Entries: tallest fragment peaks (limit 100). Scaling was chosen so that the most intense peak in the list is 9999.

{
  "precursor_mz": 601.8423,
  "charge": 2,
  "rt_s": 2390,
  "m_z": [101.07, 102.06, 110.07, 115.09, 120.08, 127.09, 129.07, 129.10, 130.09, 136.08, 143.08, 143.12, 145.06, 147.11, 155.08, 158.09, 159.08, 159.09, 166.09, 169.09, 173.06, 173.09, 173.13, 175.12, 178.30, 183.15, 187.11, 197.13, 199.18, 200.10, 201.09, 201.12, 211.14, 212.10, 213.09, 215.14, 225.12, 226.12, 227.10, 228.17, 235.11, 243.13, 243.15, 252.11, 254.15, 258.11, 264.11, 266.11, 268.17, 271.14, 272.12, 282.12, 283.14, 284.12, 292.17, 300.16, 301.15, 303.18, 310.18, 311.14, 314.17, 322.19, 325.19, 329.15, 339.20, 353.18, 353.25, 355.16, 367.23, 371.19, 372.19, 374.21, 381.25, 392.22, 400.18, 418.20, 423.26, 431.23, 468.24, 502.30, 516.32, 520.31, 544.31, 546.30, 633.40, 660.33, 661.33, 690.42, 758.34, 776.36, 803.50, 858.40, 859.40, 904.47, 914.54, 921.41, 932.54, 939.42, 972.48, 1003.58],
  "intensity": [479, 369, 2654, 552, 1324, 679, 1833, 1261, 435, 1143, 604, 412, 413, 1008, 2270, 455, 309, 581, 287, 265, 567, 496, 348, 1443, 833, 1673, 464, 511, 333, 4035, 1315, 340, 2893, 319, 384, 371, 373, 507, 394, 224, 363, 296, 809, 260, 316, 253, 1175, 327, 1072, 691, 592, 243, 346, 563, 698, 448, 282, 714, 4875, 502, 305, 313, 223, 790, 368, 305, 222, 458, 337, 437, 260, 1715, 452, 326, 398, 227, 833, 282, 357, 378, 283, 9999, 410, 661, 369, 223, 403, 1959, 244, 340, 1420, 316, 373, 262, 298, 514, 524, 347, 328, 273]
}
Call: AGAAELGIPLYK
Est. probability: 99%
Other possibilities: n/a
Theoretical neutral mass: 1201.6707 Da | Matched intensity: 51% | Bonds covered: 10 of 11 | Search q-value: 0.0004 | Order not shown by the fragments: A1-G2
Ion assignments:
101.07: a2
102.06: imm(E)
129.07: b2
129.10: y1-H2O
130.09: y1-NH3
136.08: imm(Y)
147.11: y1
200.10: b3
243.15: a4
268.17: internal GIP
271.14: b4
272.12: internal AAE
292.17: y2-H2O
300.16: internal ELG
310.18: y2
314.17: internal AEL
329.15: internal GAAE
371.19: internal AELG
372.19: a5
374.21: internal PLY
381.25: internal LGIP
400.18: b5
423.26: y3
502.30: y4-H2O
520.31: y4
633.40: y5
690.42: y6
803.50: y7
914.54: y8-H2O
932.54: y8
1003.58: y9

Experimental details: The origin of the sample is Scylla paramamosain. Protease for the digest: trypsin. Precursors were fragmented using HCD; instrument: Orbitrap Fusion Lumos.